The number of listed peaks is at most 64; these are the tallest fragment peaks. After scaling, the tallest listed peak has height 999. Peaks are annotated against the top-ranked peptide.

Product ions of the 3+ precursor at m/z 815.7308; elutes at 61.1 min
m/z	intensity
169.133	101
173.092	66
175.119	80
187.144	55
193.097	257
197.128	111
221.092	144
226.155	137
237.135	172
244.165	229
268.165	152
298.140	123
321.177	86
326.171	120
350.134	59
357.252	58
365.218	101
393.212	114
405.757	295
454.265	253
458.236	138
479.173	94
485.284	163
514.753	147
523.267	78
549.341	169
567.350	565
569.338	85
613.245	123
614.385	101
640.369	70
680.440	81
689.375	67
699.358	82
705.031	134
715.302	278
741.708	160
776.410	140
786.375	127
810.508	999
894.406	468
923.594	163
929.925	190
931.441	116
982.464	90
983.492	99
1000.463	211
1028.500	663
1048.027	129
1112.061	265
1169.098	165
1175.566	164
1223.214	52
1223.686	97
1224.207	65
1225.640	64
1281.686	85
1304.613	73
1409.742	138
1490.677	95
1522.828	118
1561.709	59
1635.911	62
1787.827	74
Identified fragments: 321.18 is y3 | 458.24 is y4 | 931.44 is y9 | 1028.50 is y10 | 514.75 is y10(2+) | 1175.57 is y11 | 1304.61 is y12 | 1490.68 is y14 | 1561.71 is y15 | 894.41 is y17(2+) | 929.93 is y18(2+) | 173.09 is b2 | 268.17 is b3-H2O | 640.37 is b7-H2O | 298.14 is internal-APE | 613.25 is internal-PEAGEE
Proposed peptides:
1) ATLTSLAPEAGEEFPGSDTIHSSK (90%)
Modified residues: none | Chemical formula: C105H165N27O40 | Calculated mass: 2444.1707 Da | Error: -0.1 ppm | Explained intensity: 27% | Bonds covered: 11 of 23 | Residues whose order the peaks leave open: A1-T2, L3-L6, P8-E9, G11-E12, G16-I20, S22-K24
Another precursor seems to contribute: GYEEVHVPALKPKPFGSEEQLLPVEKLPK, charge 4, m/z 815.45; its peaks: 221.09 is b2 | 244.17 is y2 | 350.13 is b3 | 357.25 is y3 | 479.17 is b4 | 614.39 is y5 | 715.30 is b6 | 810.51 is y7 | 923.59 is y8 | 982.46 is b9

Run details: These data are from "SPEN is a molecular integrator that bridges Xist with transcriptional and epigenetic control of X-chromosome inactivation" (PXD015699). The sample was obtained from Mus musculus. Conditions of this sample: material: nuclear extract; extract: GFP-trap immunoprecipitate. Protease used: trypsin. Spectra were recorded on Q Exactive HF-X using HCD fragmentation.